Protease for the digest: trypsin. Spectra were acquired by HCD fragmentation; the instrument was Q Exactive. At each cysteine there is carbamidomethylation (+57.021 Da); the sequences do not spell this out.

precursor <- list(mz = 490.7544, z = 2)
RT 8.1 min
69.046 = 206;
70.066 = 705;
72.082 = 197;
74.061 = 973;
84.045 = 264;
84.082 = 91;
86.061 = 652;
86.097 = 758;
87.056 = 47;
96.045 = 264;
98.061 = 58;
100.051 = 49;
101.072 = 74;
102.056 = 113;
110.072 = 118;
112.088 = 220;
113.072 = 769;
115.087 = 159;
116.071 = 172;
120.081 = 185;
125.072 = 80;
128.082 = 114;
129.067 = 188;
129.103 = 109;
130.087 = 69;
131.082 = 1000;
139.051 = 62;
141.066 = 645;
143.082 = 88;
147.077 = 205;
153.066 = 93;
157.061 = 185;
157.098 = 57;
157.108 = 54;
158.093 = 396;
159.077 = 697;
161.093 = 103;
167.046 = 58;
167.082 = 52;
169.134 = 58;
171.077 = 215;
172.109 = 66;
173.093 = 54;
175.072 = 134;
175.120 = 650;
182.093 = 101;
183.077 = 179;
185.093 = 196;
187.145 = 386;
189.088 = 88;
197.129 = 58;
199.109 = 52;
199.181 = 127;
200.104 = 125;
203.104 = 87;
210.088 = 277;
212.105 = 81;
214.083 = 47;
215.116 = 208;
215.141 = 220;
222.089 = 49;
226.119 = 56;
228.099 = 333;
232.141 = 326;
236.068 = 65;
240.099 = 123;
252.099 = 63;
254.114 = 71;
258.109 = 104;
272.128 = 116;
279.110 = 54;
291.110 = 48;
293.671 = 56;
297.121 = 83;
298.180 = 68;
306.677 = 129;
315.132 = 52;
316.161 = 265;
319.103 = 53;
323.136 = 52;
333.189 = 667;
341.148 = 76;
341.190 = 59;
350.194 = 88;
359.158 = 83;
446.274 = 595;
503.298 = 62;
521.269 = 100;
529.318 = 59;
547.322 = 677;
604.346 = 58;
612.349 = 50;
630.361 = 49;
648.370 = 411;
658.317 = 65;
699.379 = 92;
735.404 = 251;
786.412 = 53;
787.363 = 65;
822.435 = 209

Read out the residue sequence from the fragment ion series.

The precursor m/z of 490.7544 at charge 2+ translates to a neutral mass of 979.494 Da.

y ladder as read from the C-terminus, with water plus a proton (19.018) as the base:
y1 175.120: +156.102 = R
y2 232.141: +57.021 = G
y3 333.189: +101.048 = T
y4 446.274: +113.085 = L/I
y5 547.322: +101.048 = T
y6 648.370: +101.048 = T
y7 735.404: +87.034 = S
y8 822.435: +87.031 = S
Remaining mass between the last y ion and MH+: 158.07 = a mass that would fit A + S, or G + T

That gives [158.07]SSTTLTGR; these steps do not settle the rest. Leu and Ile weigh the same, so both are written L.

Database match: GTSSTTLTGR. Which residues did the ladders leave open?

GT accounts for the 158.07 gap (calc. 158.069).
Total: 979.493 Da calculated, 979.494 Da from the precursor.

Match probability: 0.99
Peak assignments:
175.12 y1
232.14 y2
333.19 y3
446.27 y4
547.32 y5
648.37 y6
735.40 y7
822.44 y8
159.08 b2
157.11 y1-H2O
158.09 y1-NH3
215.12 y2-NH3
316.16 y3-NH3
630.36 y6-H2O
141.07 b2-H2O
228.10 b3-H2O
315.13 b4-H2O
131.08 a2
147.08 int SS-CO
157.06 int SS-H2O
161.09 int TS-CO
171.08 int TS-H2O
175.07 int SS
185.09 int TT-H2O
187.15 int TL-CO
189.09 int TS
197.13 int TL-H2O
203.10 int TT
215.14 int TL
74.06 imm. T
86.10 imm. L/I
112.09 imm. R-NH3